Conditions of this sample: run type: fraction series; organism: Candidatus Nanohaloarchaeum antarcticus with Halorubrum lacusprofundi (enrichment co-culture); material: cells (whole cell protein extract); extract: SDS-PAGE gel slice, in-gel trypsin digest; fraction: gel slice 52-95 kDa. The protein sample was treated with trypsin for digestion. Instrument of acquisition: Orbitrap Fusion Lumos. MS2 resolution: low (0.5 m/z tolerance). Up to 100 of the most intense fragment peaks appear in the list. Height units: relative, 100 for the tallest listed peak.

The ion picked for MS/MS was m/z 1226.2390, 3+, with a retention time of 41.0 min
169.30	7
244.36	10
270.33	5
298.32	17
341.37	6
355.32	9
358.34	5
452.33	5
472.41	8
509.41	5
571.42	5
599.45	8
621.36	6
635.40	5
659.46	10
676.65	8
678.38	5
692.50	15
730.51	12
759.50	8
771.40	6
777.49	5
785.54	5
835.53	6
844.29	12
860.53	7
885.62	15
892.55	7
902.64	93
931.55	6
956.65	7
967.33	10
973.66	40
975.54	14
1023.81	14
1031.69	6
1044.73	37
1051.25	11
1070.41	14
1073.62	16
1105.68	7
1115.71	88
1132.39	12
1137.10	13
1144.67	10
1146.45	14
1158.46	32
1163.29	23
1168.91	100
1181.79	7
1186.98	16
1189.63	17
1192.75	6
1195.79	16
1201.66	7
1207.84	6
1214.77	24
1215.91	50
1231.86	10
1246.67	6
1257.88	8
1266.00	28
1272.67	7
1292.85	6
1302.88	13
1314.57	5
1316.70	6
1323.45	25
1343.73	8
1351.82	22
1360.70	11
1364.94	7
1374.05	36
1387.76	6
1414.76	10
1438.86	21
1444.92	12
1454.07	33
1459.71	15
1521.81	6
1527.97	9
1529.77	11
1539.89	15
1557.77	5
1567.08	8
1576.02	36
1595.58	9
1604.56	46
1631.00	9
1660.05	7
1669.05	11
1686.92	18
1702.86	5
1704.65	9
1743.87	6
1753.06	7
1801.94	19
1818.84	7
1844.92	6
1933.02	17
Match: TAPAEGPFC[Carbamidomethyl]TDVDGNVLMDFTSHVAAAPLGYNNPK - 99%
Mass error: -0.6 ppm | Intensity explained: 68% | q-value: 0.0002 | Measured neutral mass: 3675.695 Da | Residues the ladder does not order: T1-A2, P7-F8, G14-V16, P28-L29, P34-K35
Annotation: y2 (244.36); b3 (270.33); y3 (358.34); b5-H2O (452.33); y4 (472.41); b6-H2O (509.41); y5 (635.40); y13++ (676.65); y6 (692.50); b8 (771.40); y24+++ or y16++ (844.29); y8-NH3 (885.62); y17-H2O++ (892.55); y8 (902.64); b9 (931.55); y9-NH3 (956.65); y18++ (967.33); y9 (973.66); y19++ (1023.81); y10 (1044.73); y29+++ (1051.25); y11 (1115.71); y22++ (1158.46); y33+++ (1168.91); y12 (1214.77); y23++ (1215.91); b12 (1246.67); y24++ (1266.00); b24-H2O++ (1272.67); y25++ (1323.45); y13 (1351.82); y26-H2O++ (1364.94); y26++ (1374.05); y14 (1438.86); y27-H2O++ (1444.92); y27++ (1454.07); y15 (1539.89); y29++ (1576.02); y30-H2O++ (1595.58); y30++ (1604.56); y31-H2O++ (1660.05); y31++ (1669.05); y16 (1686.92); y32++ (1704.65); y33-H2O++ (1743.87); y33++ (1753.06); y17 (1801.94); y18 (1933.02)